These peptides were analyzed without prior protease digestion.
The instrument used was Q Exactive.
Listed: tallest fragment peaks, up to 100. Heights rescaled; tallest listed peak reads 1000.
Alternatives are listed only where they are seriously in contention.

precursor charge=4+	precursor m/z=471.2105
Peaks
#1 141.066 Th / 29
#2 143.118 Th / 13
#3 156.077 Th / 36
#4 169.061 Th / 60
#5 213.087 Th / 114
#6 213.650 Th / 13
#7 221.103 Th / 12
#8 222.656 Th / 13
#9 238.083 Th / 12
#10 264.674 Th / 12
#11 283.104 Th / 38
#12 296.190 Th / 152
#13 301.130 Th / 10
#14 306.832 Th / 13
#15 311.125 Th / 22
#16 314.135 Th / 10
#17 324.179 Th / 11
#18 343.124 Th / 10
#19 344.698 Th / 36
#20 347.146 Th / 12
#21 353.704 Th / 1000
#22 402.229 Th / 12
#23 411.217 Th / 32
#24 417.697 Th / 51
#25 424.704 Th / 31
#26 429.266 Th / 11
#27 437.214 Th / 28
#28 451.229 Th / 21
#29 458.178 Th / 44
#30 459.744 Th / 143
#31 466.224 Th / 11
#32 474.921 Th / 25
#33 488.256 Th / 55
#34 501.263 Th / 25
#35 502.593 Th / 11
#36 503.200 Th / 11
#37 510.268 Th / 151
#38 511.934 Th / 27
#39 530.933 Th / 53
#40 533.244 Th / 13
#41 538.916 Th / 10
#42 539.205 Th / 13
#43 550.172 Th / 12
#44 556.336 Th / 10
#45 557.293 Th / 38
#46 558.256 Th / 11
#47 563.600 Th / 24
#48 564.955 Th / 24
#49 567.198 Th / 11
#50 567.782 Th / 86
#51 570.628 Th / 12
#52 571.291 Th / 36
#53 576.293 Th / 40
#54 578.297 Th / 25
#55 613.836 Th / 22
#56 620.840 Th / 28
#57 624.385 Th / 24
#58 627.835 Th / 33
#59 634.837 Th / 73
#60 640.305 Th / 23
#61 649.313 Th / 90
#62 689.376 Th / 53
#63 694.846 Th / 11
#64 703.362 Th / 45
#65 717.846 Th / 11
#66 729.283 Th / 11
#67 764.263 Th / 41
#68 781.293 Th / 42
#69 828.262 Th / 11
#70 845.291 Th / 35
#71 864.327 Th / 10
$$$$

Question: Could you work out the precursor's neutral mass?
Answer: 1880.813 Da, i.e. (m/z − 1.00728) × 4.

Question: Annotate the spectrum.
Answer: b2-H2O (169.061), int. PD (213.087), b3-H2O (283.104), int. HY (301.130), y7+++ (306.832), int. DTP (314.135), y5-H2O++ (344.698), y5++ (353.704), y6++ (411.217), y3 (437.214), y7-NH3++ (451.229), y7++ (459.744), y8-H2O++ (501.263), y8++ (510.268), b5-H2O (567.198), y9++ (567.782), y4-NH3 (576.293), y10-H2O++ (640.305), y10++ (649.313), y5-NH3 (689.376), y11++ (717.846), b7-H2O (845.291)

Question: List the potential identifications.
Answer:
* EGNM[+15.9949]HYDTPDIRRFD (0.99)

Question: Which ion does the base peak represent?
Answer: At m/z 353.704 the ion is y5++, which denotes the last 5 residues (IRRFD), charge 2+.

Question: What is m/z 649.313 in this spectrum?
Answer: Ion: y10++. m/z: 649.313. Corresponds to the last 10 residues (YDTPDIRRFD), charge 2+.

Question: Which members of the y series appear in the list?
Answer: y3, y5, y6, y7, y8, y9, y10 and y11.